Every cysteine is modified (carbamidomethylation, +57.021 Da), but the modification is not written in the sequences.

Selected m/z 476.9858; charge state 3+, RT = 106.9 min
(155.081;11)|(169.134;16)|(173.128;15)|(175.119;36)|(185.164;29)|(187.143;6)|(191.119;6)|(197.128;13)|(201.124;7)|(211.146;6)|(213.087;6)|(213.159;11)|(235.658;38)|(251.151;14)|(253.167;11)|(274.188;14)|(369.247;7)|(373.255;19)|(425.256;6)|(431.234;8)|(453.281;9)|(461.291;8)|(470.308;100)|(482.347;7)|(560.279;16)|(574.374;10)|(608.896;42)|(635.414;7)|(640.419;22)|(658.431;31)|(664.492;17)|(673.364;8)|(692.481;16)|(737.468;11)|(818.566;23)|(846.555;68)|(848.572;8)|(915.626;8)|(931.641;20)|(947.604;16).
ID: IVLRPLPGLPVVR
Confidence: confident, 99%
Could also be: n/a
Elemental formula: C68H121N19O14 | Precursor mass error: +1.1 ppm | Bonds covered: 10 of 12 | Residues the ladder does not order: L3-R4, P5-L6
Ions assigned:
* 470.308 = y4
* 846.555 = b8
* 608.896 = y11 2+
* 235.658 = y4 2+
* 175.119 = y1
* 658.431 = y12 2+
* 185.164 = a2
* 818.566 = a8
* 640.419 = y6
* 373.255 = y3
* 169.134 = int PV-CO
* 692.481 = b6
* 947.604 = y9
* 274.188 = y2
* 197.128 = int PV
* 213.159 = b2
* 155.081 = int PG
* 737.468 = y7
* 453.281 = y4-NH3
* 482.347 = b4
* 211.146 = int PL
Apparently also in the isolation window: HLPLLLALEQQR (3+), giving b2 251.151, y3 431.234, y4 560.279, b5 574.374, y5 673.364

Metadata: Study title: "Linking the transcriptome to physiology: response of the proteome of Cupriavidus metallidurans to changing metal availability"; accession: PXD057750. The sample was prepared from Cupriavidus metallidurans CH34. The sample: medium: Tris-buffered mineral salt medium with sodium gluconate. The digesting enzyme was trypsin. Acquisition details: instrument Orbitrap Exploris 480, fragmentation HCD.